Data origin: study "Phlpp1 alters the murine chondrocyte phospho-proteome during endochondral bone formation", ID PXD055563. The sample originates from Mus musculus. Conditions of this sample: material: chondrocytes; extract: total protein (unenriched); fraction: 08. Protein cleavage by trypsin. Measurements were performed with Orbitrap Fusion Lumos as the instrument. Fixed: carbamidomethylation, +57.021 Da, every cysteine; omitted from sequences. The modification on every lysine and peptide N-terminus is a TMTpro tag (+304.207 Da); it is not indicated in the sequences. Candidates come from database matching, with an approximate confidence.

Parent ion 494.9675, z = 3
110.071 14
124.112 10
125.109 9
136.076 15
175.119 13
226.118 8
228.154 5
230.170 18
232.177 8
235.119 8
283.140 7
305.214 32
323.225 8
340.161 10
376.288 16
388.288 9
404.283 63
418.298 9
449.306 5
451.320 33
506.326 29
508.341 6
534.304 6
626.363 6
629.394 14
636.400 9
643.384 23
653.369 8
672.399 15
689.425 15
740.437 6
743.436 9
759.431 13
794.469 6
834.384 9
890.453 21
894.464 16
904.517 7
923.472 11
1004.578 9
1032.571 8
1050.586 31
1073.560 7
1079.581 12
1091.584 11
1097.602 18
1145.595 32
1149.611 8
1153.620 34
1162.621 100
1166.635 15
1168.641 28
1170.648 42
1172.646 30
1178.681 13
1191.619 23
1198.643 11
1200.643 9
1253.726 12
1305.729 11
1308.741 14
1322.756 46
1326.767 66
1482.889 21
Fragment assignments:
* 451.320 = y_1 +K
* 636.400 = y_3 +GQ
* 794.469 = y_5 +SA
* 418.298 = b_1 +I
* 689.425 = b_3 +RD
* 904.517 = b_6 +SAG
* 1032.571 = b_7 +Q
* 672.399 = b_3-NH3
* 759.431 = b_4-NH3
* 1004.578 = a_7
* 1482.889 = p
* 305.214 = tag ion
Peptide: IRDSAGQK
Probability correct: 90%
Elemental formula: C51[13C]14H113N15[15N]4O19
Precursor mass error: -0.3 ppm
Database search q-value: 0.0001
Taxon: Mus musculus
Neutral mass: 1481.881 Da